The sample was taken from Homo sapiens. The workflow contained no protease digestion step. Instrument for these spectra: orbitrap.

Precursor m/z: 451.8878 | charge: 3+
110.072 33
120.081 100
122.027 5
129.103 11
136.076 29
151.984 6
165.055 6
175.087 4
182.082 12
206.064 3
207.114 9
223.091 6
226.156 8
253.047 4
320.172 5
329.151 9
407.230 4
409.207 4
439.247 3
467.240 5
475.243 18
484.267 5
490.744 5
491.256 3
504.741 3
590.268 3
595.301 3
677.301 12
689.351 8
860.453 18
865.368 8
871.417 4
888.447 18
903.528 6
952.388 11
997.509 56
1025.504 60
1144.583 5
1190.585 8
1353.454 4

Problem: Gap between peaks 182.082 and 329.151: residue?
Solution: The gap amounts to 147.069; the matching residue is phenylalanine (F) at residue mass 147.068.

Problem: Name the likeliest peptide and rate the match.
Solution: RFNRDQAHFY, confident

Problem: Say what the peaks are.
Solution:
m/z 182.082: y1
m/z 329.151: y2
m/z 689.351: b5
m/z 409.207: b6 2+
m/z 888.447: b7
m/z 1025.504: b8
m/z 590.268: y9-H2O 2+
m/z 871.417: b7-NH3
m/z 504.741: b8-NH3 2+
m/z 860.453: a7
m/z 997.509: a8
m/z 110.072: immonium H
m/z 120.081: immonium F
m/z 136.076: immonium Y

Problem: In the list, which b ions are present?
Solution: b5, b6, b7 and b8.

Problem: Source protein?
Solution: Cdc42-interacting protein 4 (TRIP10, Q15642), residues 196 to 205.